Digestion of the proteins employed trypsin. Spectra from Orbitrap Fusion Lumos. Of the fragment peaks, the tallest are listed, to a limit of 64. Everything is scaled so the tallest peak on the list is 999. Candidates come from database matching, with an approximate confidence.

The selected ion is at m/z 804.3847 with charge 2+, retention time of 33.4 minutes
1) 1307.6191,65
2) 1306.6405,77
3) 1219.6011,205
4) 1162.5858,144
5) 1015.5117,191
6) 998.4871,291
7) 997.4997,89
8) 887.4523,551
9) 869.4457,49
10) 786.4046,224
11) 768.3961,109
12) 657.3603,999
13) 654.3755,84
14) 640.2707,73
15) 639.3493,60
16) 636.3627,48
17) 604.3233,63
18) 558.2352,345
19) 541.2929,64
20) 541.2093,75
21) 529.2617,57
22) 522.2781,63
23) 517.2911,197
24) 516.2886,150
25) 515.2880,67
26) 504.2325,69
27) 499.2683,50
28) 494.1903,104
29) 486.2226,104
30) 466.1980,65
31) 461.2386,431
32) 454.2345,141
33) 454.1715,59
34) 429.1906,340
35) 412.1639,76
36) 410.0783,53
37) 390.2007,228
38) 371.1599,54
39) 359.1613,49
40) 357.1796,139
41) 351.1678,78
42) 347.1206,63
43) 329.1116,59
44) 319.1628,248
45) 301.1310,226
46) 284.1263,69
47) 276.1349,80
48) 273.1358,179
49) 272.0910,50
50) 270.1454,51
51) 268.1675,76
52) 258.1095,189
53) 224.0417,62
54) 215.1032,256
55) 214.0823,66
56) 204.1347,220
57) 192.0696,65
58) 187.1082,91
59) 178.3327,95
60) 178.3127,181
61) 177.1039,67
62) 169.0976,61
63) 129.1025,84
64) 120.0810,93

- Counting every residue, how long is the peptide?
  Number of residues: 16.

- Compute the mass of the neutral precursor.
  1606.755 Da; that is (m/z − 1.00728) times 2.

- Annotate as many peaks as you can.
  y2 +GK at 204.1347, y3 +D at 319.1628, y4 +A at 390.2007, y5 +A at 461.2386, y7 +PV at 657.3603, y8 +E at 786.4046, y9 +T at 887.4523, y10 +Q at 1015.5117, y11 +F at 1162.5858, y12 +G at 1219.6011, y13 +S at 1306.6405, b2 +VD at 215.1032, y1-H2O at 129.1025, y7-H2O at 639.3493, y8-H2O at 768.3961, y9-H2O at 869.4457, y10-H2O at 997.4997, y10-NH3 at 998.4871, b3-H2O at 284.1263, b4-H2O at 371.1599, a2 at 187.1082, int AAD at 258.1095, int PVA at 268.1675, int FQ at 276.1349, int DSSG at 347.1206, int VAAD at 357.1796, int QTE at 359.1613, int PVAAD at 454.2345, F immonium at 120.0810

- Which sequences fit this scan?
  #1 VDSSGFQTEPVAADGK - very high, 99%

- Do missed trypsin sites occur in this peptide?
  None present.

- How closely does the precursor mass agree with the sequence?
  Calculation gives m/z 804.3810, hence an error of +4.6 ppm.

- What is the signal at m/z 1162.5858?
  The peak at m/z 1162.5858 belongs to y11, i.e. the last 11 residues (FQTEPVAADGK), charge 1+.

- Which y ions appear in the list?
  y2, y3, y4, y5, y7, y8, y9, y10, y11, y12 and y13.